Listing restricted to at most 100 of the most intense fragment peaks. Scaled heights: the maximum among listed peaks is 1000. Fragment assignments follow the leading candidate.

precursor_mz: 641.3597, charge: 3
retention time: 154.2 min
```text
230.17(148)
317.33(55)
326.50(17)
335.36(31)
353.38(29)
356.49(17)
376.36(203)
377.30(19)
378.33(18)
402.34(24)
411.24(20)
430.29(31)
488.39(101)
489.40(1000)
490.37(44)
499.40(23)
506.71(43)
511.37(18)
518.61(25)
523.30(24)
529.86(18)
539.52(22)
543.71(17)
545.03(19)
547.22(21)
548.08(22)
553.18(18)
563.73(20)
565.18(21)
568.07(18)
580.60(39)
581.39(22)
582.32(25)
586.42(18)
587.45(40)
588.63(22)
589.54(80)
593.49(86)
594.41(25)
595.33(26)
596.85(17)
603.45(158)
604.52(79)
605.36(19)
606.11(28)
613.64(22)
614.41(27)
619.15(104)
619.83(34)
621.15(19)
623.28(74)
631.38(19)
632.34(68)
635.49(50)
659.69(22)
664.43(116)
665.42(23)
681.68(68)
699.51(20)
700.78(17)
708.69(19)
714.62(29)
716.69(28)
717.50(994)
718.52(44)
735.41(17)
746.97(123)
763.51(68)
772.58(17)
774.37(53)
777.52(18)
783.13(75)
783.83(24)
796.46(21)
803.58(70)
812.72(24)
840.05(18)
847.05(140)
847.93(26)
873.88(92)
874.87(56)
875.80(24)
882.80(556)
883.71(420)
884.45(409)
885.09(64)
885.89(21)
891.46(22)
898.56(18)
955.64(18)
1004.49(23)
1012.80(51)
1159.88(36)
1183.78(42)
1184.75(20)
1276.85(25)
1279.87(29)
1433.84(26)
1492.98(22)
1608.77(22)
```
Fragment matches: b1 = 317.33, y1 = 376.36, y1 13C = 377.30, a2 = 402.34, b2 = 430.29, y2 = 489.40, y2 13C = 490.37, y8++ = 580.60, y3-NH3 = 587.45, b3 = 593.49, b9++ = 603.45, b4 = 664.43, y4-H2O = 699.51, y4 = 717.50, y4 13C = 718.52, y11++ = 746.97, b5 = 763.51, y12++ = 803.58, y6 = 955.64, b11 = 1433.84
Assignment: (+229.16)-SIYAVFGSEIDLK(+229.16) with a sodium ion in place of a proton (+21.982 Da); the site is not settled
Match confidence: 90%
Measured neutral mass: 1921.057 Da

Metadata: The sample under study is from Mus musculus. Cross-sectional aging study of hearts from genetically diverse Diversity Outbred mice at 6, 12 and 18 months of age, combining transcriptome and TMT proteome data to find age-related changes and genetic loci modulating them. Ten mice of mixed age and sex were labelled per TMT 10-plex batch, and each batch was fractionated. Recorded for this sample: strain: Diversity Outbred; material: heart; mixed in run: 10 mice of ages 6, 12 and 18 months, both sexes. Digestion was done with trypsin. Instrument used: Orbitrap Fusion. Fragmentation used: CID. Fragments were measured at unit resolution, so match them within 0.5 m/z.